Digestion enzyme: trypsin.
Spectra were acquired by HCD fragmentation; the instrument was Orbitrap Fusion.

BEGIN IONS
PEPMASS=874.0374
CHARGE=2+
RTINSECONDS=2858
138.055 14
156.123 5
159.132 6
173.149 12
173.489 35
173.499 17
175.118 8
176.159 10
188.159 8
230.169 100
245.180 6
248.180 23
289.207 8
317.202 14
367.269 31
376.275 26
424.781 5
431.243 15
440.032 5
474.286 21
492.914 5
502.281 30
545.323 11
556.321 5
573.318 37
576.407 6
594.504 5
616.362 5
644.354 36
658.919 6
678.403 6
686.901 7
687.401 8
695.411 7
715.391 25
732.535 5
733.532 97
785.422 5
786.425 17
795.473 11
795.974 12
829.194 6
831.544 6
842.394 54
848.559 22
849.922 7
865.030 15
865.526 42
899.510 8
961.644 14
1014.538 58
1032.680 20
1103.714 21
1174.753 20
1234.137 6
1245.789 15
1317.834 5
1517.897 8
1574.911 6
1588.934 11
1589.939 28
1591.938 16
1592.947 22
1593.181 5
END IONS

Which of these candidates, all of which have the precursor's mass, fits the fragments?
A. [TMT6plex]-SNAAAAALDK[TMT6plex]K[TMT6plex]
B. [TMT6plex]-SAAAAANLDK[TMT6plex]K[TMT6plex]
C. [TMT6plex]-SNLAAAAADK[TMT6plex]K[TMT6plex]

Answer: A ([TMT6plex]-SNAAAAALDK[TMT6plex]K[TMT6plex]).

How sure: 99%
What each peak is: tag ion = 230.169; y2 = 733.532; b9 = 1014.538; parent-NH3²⁺ = 865.526; b4 = 573.318; b5 = 644.354; b3 = 502.281; y1 = 376.275; b6 = 715.391; y3 = 848.559; a3 = 474.286; y6 = 1103.714; y7 = 1174.753; y5 = 1032.680; b7 = 786.425; parent-H2O²⁺ = 865.030; y8 = 1245.789; b2 = 431.243; y4 = 961.644; b1 = 317.202; a4 = 545.323; a1 = 289.207; a6 = 687.401; b8 = 899.510; y9²⁺ = 658.919; a5 = 616.362